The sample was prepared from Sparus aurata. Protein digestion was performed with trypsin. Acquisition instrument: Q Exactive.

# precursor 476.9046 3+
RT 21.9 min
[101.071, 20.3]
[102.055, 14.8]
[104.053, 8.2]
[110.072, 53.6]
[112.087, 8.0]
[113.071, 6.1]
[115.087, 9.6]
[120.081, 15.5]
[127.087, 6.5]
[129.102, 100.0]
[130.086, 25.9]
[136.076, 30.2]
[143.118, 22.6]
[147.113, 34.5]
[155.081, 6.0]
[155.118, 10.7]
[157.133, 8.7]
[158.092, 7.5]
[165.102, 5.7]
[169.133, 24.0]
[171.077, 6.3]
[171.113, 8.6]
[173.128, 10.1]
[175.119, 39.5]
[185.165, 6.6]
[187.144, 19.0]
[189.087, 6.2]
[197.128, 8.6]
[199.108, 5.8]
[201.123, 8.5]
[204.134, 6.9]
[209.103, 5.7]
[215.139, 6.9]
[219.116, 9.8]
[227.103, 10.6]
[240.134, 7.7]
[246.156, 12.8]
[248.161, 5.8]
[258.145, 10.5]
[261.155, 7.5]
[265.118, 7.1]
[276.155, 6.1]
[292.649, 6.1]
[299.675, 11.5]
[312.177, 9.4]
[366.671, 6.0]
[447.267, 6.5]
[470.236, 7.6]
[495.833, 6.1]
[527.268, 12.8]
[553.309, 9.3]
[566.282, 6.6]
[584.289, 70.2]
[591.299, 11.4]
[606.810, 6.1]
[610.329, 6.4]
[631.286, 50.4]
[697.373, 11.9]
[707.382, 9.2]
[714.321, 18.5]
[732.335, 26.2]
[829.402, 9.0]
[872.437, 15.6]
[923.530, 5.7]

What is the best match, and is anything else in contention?
IRDMDTLGSQHR (99%)

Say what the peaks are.
175.12 -> y1 +R | 312.18 -> y2 +H | 527.27 -> y4 +SQ | 584.29 -> y5 +G | 292.65 -> y5^2 | 697.37 -> y6 +L | 631.29 -> b5 | 732.34 -> b6 +T | 366.67 -> b6^2 | 158.09 -> y1-NH3 | 566.28 -> y5-H2O | 127.09 -> b2-NH3^2 | 714.32 -> b6-H2O | 240.13 -> internal LGS-H2O | 258.15 -> internal LGS | 101.07 -> imm(Q) | 104.05 -> imm(M) | 110.07 -> imm(H) | 112.09 -> imm(R-NH3)